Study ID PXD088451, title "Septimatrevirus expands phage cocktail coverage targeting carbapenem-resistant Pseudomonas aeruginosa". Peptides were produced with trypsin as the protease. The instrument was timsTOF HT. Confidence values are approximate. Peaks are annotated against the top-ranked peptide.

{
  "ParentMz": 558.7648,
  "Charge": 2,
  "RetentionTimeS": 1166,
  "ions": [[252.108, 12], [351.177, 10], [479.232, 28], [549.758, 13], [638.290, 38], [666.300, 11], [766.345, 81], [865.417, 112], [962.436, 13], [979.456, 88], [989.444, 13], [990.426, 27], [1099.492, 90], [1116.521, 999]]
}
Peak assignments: b2 (252.108); b3 (351.177); b4 (479.232); precursor-H2O(2+) (549.758); y5 (638.290); y6 (766.345); y7 (865.417); y8-NH3 (962.436); y8 (979.456); precursor (1116.521)
Assignment: HNVQGEYNR (firm, 99%)
Mods: none
Molecular formula: C46H69N17O16
Intensity explained: 91%
Bonds covered: 4 of 8
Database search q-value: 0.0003